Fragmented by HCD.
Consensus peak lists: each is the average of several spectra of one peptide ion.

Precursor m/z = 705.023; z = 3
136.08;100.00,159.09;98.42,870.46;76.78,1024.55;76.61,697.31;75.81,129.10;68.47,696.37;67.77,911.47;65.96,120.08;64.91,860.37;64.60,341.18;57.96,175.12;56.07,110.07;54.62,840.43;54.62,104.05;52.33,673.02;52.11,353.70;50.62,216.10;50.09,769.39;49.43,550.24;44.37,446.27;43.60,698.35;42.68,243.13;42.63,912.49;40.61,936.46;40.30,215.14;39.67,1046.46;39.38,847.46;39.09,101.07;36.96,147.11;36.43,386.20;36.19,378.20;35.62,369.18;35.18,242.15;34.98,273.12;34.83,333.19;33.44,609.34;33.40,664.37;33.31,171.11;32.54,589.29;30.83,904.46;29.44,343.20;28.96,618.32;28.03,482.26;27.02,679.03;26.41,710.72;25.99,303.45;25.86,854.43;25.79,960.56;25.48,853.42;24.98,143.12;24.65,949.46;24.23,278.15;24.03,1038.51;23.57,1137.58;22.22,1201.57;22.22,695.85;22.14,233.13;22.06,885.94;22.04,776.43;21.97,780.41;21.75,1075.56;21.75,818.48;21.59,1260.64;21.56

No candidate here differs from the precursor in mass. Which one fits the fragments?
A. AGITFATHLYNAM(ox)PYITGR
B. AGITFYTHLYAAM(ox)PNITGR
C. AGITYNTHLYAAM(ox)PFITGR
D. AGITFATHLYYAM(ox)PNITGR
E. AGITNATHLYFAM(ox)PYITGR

It is A, AGITFATHLYNAM(ox)PYITGR. Tally of matched b and y ions: 14 for A, 7 for B, 7 for C, 11 for D and 11 for E.

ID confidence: near certain
Matched peaks:
* 101.07 = a2
* 104.05 = Imm-M
* 110.07 = Imm-H
* 120.08 = Imm-F
* 136.08 = Imm-Y
* 175.12 = y1
* 242.15 = b3
* 333.19 = y3
* 343.20 = b4
* 353.70 = y6++
* 378.20 = internal YIT
* 446.27 = y4
* 609.34 = y5
* 853.42 = y7
* 854.43 = y7 M+1
* 885.94 = y15++
* 904.46 = y16-CH4SO++
* 936.46 = y16++
* 1038.51 = y9
* 1075.56 = b10
* 1137.58 = y10-CH4SO
* 1201.57 = y10
* 1260.64 = b12